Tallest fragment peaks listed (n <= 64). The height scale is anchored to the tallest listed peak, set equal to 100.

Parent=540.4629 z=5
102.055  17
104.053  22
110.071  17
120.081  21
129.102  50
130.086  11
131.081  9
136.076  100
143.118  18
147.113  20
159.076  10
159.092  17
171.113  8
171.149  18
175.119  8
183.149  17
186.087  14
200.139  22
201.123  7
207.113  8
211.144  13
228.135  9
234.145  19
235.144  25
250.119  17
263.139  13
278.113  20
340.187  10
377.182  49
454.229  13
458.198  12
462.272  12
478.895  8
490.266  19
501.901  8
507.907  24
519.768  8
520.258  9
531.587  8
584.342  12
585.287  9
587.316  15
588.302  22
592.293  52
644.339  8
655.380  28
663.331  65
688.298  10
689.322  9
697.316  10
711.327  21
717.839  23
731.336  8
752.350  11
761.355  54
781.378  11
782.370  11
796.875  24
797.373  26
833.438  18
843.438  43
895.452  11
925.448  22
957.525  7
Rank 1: VYNIPLENYASGSDHLGSHERPDK (prob. 99%)
Calculated mass: 2697.2783 Da
Explained intensity: 60%
Backbone bonds with an ion: 13 of 23
Protein's organism: Mus musculus
Observed mass: 2697.278 Da
Order taken from the database: V1-Y2, L6-Y9, S13-D14, G17-H19, E20-D23
Peak labels:
136.076,imm Y
761.355,y14++
129.102,y1-H2O
377.182,b3
797.373,y15++ isotope
235.144,a2
507.907,y14+++
796.875,y15++
717.839,y13++
588.302,y10++
925.448,y8
278.113,internal YN
147.113,y1
490.266,b4
143.118,internal LG-CO
110.071,imm H
183.149,internal IP-CO
102.055,imm E
250.119,internal YN-CO
587.316,b5
211.144,internal IP
263.139,b2
454.229,internal PLEN
462.272,a4
752.350,y14-H2O++
130.086,y1-NH3
340.187,internal PLE
159.076,internal AS
689.322,y12++
228.135,internal NI
131.081,internal AS-CO
478.895,y13+++
171.113,internal LG
531.587,y15+++
519.768,y9++
644.339,y5
Probably mixed in: KADIGVAMGIAGSDVSK, 3+, precursor 540.29. Ions: b2 200.139, y2 234.145, b6 584.342, y6 592.293, b7 655.380, y7 663.331, y9 833.438, b9 843.438

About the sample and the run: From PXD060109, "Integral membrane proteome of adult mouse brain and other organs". Derived from Mus musculus. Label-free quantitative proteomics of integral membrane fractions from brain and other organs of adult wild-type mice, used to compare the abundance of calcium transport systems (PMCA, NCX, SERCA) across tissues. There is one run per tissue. Proteolysis: trypsin.